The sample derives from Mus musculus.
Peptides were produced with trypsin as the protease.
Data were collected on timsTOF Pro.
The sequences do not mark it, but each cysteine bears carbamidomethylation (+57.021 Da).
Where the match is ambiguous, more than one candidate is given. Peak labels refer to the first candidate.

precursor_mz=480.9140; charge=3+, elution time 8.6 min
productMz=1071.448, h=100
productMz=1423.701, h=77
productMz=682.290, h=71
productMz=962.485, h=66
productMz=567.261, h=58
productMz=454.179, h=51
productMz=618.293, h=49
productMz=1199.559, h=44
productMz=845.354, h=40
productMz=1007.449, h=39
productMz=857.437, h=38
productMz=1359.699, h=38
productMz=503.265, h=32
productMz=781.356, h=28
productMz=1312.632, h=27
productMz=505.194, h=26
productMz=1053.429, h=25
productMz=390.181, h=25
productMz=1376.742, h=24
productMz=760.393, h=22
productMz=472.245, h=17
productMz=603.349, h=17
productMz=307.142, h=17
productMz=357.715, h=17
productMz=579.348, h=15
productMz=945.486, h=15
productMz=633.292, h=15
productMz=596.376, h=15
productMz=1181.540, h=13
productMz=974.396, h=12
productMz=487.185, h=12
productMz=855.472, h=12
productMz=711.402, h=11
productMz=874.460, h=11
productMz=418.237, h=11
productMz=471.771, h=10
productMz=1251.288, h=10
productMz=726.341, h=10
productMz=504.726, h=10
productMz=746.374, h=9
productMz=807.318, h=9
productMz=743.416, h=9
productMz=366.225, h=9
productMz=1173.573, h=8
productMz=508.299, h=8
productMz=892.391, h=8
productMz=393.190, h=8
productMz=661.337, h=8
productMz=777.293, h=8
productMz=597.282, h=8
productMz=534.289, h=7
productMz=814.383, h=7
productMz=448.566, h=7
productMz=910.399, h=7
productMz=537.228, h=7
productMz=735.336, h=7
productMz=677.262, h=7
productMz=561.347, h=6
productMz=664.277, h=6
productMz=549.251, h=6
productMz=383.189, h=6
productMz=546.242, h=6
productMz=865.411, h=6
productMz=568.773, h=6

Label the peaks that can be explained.
307.14: y2 | 390.18: y3-CH4SO | 454.18: y3 | 503.27: y4-CH4SO | 505.19: int(PEYD) | 549.25: y4-H2O | 567.26: y4 | 579.35: b5-NH3 | 596.38: b5 | 618.29: y5-CH4SO | 664.28: y5-H2O | 682.29: y5 | 781.36: y6-CH4SO | 845.35: y6 | 857.44: b7-NH3 | 874.46: b7 | 910.40: y7-CH4SO | 974.40: y7 | 1007.45: y8-CH4SO | 1053.43: y8-H2O | 1071.45: y8 | 1181.54: y9-H2O | 1312.63: y10

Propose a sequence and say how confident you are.
- KLKPEYDIM(+15.99)CK (0.99)

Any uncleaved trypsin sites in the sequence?
1, namely after K1.